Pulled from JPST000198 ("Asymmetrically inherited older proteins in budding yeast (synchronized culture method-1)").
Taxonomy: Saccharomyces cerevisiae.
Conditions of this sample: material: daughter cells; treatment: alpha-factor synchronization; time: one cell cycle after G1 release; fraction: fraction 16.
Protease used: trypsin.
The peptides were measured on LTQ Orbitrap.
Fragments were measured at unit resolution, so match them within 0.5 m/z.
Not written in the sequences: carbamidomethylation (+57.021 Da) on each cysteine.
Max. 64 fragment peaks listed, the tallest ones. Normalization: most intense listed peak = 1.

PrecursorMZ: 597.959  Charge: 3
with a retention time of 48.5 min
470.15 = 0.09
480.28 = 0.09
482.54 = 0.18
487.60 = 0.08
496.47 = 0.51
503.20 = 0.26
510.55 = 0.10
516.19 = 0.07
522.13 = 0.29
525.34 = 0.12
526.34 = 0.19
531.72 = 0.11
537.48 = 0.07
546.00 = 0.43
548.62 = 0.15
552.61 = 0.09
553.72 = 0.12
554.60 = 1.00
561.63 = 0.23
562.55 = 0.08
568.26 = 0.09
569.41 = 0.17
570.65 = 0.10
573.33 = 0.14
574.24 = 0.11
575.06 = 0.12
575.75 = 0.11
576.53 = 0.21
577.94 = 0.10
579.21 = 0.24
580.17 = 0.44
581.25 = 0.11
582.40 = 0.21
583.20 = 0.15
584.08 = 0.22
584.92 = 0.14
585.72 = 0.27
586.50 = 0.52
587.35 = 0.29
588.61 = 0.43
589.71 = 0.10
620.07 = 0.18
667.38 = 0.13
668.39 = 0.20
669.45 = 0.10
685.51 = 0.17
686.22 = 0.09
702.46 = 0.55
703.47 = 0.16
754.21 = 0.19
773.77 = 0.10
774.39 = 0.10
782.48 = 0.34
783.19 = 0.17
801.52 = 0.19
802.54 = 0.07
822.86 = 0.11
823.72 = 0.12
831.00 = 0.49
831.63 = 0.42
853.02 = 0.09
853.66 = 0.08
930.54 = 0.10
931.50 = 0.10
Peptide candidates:
1) MPGHMGNEHVTIQNVK, 99%
PTMs: none | Intensity explained: 33% | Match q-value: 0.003 | Source protein: Large ribosomal subunit protein uL3m (MRPL9, P31334) | Residues: 220-235 | Species: Saccharomyces cerevisiae | Measured neutral mass: 1790.855 Da | Order taken from the database: H4-M5, G6-H9, T11-K16
Peak annotations: 702.46 = y6; 801.52 = y7; 620.07 = y11²⁺; 754.21 = y13²⁺; 782.48 = y14²⁺; 831.00 = y15²⁺; 554.60 = y15³⁺; 496.47 = b9²⁺; 546.00 = b10²⁺; 685.51 = y12²⁺ or y6-NH3; 703.47 = y6 isotope; 802.54 = y7 isotope